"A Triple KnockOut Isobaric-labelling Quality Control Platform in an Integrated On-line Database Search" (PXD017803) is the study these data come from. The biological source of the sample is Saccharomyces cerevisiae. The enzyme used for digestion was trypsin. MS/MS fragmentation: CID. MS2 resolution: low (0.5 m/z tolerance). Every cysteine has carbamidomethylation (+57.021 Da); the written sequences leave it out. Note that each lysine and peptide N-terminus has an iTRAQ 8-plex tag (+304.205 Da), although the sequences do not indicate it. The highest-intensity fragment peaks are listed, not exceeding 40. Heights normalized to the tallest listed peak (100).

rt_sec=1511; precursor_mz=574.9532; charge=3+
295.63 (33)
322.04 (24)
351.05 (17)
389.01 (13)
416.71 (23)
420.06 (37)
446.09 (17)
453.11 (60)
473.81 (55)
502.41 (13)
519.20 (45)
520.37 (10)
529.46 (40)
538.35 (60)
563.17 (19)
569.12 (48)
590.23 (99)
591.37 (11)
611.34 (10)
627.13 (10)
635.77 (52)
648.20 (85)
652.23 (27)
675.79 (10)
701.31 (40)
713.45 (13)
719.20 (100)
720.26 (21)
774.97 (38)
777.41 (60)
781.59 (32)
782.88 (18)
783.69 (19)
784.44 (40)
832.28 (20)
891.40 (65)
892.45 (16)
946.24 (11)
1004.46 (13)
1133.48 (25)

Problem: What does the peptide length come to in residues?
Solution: The peptide has 11 residues.

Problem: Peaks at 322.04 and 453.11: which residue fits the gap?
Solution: The gap is 131.07, which matches methionine (M), residue mass 131.04.

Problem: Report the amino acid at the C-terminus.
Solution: Arginine [R].

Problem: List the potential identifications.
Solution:
#1 DVEENLEHMFR: 99%

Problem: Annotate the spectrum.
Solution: 295.63 y4^2+; 322.04 y2; 351.05 y5-H2O^2+; 416.71 y6^2+; 420.06 b1; 446.09 b5^2+; 453.11 y3; 473.81 y7^2+; 519.20 b2; 520.37 b2 13C; 538.35 y8^2+; 569.12 p-H2O^3+; 590.23 y4; 591.37 y4 13C; 635.77 b8^2+; 648.20 b3; 652.23 y10^2+; 701.31 b9^2+; 719.20 y5; 720.26 y5 13C; 774.97 b10^2+; 777.41 b4; 832.28 y6; 891.40 b5; 892.45 b5 13C; 946.24 y7; 1004.46 b6; 1133.48 b7

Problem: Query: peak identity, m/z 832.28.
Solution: m/z 832.28 is labelled y6, which refers to the last 6 residues (LEHMFR), charge 1+.

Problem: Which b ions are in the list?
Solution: b1, b2, b3, b4, b5, b6, b7, b8, b9 and b10.